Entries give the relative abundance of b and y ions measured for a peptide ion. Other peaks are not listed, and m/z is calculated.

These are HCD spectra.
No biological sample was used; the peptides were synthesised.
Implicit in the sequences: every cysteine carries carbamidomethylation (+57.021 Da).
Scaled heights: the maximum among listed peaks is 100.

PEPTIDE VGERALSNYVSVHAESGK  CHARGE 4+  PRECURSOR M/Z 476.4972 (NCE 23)
157.097 3 b_2
291.166 2 y_3
305.163 2 y_9 3+
313.685 3 b_6 2+
314.656 4 y_6 2+
357.201 3 b_7 2+
359.517 2 y_10 3+
364.190 1 y_7 2+
397.532 1 y_11 3+
407.706 16 y_8 2+
414.222 4 b_8 2+
420.209 2 y_4
426.542 2 y_12 3+
457.241 31 y_9 2+
491.246 5 y_5
495.754 4 b_9 2+
513.278 2 b_5
538.772 17 y_10 2+
539.950 1 y_15 3+
582.964 16 y_16 3+
595.794 10 y_11 2+
601.971 100 y_17 3+
626.362 6 b_6
628.305 5 y_6
639.310 13 y_12 2+
713.394 5 b_7
727.373 2 y_7
814.405 9 y_8
827.437 9 b_8
913.474 3 y_9
990.500 2 b_9

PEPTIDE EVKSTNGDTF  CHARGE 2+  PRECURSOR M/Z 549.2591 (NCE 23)
166.086 100 y_1
229.118 13 b_2
267.134 71 y_2
357.213 3 b_3
382.161 3 y_3
416.196 4 b_8 2+
435.204 8 y_8 2+
439.182 4 y_4
466.720 39 b_9 2+
545.293 4 b_5
553.225 5 y_5
654.273 2 y_6
659.336 7 b_6
716.357 3 b_7
741.305 8 y_7
831.384 49 b_8
869.400 35 y_8
932.432 36 b_9
968.468 1 y_9

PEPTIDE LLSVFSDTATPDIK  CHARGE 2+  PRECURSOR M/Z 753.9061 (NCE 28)
147.113 42 y_1
227.175 70 b_2
260.197 27 y_2
314.207 35 b_3
472.277 70 y_4
547.772 9 y_10 2+
573.324 18 y_5
644.361 13 y_6
647.376 12 b_6
745.409 50 y_7
860.436 25 y_8
947.468 75 y_9
1035.536 7 b_10
1094.536 100 y_10
1193.605 24 y_11
1280.637 61 y_12

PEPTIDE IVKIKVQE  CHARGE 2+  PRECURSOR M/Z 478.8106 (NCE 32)
148.060 7 y_1
213.160 22 b_2
276.119 9 y_2
341.255 9 b_3
372.734 33 y_6 2+
375.187 5 y_3
405.284 1 b_7 2+
422.269 19 y_7 2+
454.339 4 b_4
503.282 23 y_4
616.366 42 y_5
681.502 2 b_6
744.461 100 y_6
843.530 21 y_7

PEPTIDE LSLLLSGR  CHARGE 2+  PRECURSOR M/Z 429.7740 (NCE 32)
175.119 10 y_1
201.123 33 b_2
232.140 6 y_2
314.207 16 b_3
319.172 34 y_3
427.292 3 b_4
432.257 100 y_4
545.341 84 y_5
658.425 55 y_6
745.457 55 y_7